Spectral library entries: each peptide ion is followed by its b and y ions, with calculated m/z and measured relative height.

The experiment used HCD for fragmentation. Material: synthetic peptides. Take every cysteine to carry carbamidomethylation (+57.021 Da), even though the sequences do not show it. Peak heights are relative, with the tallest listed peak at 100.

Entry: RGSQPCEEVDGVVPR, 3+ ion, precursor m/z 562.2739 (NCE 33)
-----
	175.119(8) "y1"
	215.114(2) "b4^2"
	263.640(6) "b5^2"
	272.172(20) "y2"
	301.162(3) "b3"
	343.656(3) "b6^2"
	371.240(27) "y3"
	408.177(7) "b7^2"
	429.220(100) "b4"
	470.309(10) "y4"
	472.698(13) "b8^2"
	522.232(3) "b9^2"
	526.273(4) "b5"
	527.330(81) "y5"
	608.257(1) "b11^2"
	628.801(3) "y11^2"
	642.357(99) "y6"
	686.304(20) "b6"
	741.425(32) "y7"
	815.346(25) "b7"
	870.468(15) "y8"
	944.389(49) "b8"
	999.511(10) "y9"
	1043.458(3) "b9"
	1158.484(2) "b10"
	1159.541(2) "y10"
	1215.506(5) "b11"
-----

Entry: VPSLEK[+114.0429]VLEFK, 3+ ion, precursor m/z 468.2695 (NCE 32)
-----
	147.113(29) "y1"
	197.128(15) "b2"
	268.658(4) "y4^2"
	284.160(6) "b3"
	294.181(100) "y2"
	318.192(2) "y5^2"
	384.716(6) "b6^2"
	423.224(40) "y3"
	439.261(4) "y6^2"
	526.287(9) "b5"
	536.308(99) "y4"
	555.314(5) "b9^2"
	560.324(5) "y8^2"
	603.840(8) "y9^2"
	635.376(53) "y5"
	652.366(66) "y10^2"
	768.425(18) "b6"
	867.493(3) "b7"
	877.514(17) "y6"
	1006.557(21) "y7"
	1119.641(12) "y8"
	1206.673(15) "y9"
-----

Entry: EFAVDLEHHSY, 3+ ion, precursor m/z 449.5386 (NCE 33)
-----
	182.081(32) "y1"
	269.113(33) "y2"
	272.119(3) "y4^2"
	277.118(6) "b2"
	336.640(2) "y5^2"
	393.182(31) "y6^2"
	406.172(82) "y3"
	450.696(83) "y7^2"
	500.230(55) "y8^2"
	535.749(42) "y9^2"
	543.231(55) "y4"
	609.283(3) "y10^2"
	672.274(46) "y5"
	785.358(36) "y6"
	900.385(100) "y7"
	999.453(6) "y8"
	1070.490(2) "y9"
-----

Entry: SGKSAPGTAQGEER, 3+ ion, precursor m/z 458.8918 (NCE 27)
-----
	175.119(13) "y1"
	304.162(22) "y2"
	309.646(8) "y5^2"
	343.677(12) "b8^2"
	345.164(5) "y6^2"
	379.196(5) "b9^2"
	431.225(24) "b5"
	433.204(8) "y3"
	472.725(8) "y9^2"
	490.226(100) "y4"
	528.278(5) "b6"
	536.257(3) "b12^2"
	585.299(19) "b7"
	618.284(77) "y5"
	686.347(21) "b8"
	689.321(28) "y6"
	757.384(9) "b9"
-----

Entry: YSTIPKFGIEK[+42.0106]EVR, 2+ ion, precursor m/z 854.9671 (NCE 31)
-----
	175.119(3) "y1"
	251.103(4) "b2"
	274.187(5) "y2"
	352.150(9) "b3"
	419.229(1) "b7^2"
	573.336(5) "y4"
	574.327(6) "y9^2"
	622.854(33) "y10^2"
	679.396(3) "y11^2"
	702.378(4) "y5"
	773.435(1) "y13^2"
	815.462(3) "y6"
	872.484(18) "y7"
	1019.552(29) "y8"
	1147.647(7) "y9"
	1244.700(100) "y10"
-----

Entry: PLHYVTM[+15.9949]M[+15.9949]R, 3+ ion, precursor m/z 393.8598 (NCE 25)
-----
	174.605(5) "b3^2"
	175.119(6) "y1"
	211.144(2) "b2"
	235.099(2) "y3^2"
	256.137(23) "b4^2"
	285.622(19) "y4^2"
	305.671(27) "b5^2"
	322.154(14) "y2"
	335.157(5) "y5^2"
	348.203(77) "b3"
	356.195(10) "b6^2"
	416.688(2) "y6^2"
	429.713(2) "b7^2"
	469.190(28) "y3"
	485.218(12) "y7^2"
	511.266(77) "b4"
	541.760(17) "y8^2"
	570.237(100) "y4"
	610.335(14) "b5"
	669.306(13) "y5"
	711.382(2) "b6"
	832.369(8) "y6"
-----

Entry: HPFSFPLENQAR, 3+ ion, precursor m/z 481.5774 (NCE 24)
-----
	175.119(16) "y1"
	235.119(36) "b2"
	244.632(2) "y4^2"
	246.156(11) "y2"
	308.648(2) "b5^2"
	309.154(2) "y5^2"
	357.174(17) "b6^2"
	365.696(2) "y6^2"
	374.215(6) "y3"
	382.187(3) "b3"
	413.716(1) "b7^2"
	414.222(32) "y7^2"
	469.219(8) "b4"
	487.756(8) "y8^2"
	488.258(42) "y4"
	531.272(5) "y9^2"
	535.259(2) "b9^2"
	599.288(17) "b10^2"
	604.807(19) "y10^2"
	616.288(92) "b5"
	617.300(100) "y5"
	634.807(2) "b11^2"
	653.333(25) "y11^2"
	713.341(2) "b6"
	730.384(21) "y6"
	826.425(12) "b7"
	827.437(13) "y7"
	955.467(2) "b8"
	974.505(13) "y8"
	1061.537(2) "y9"
-----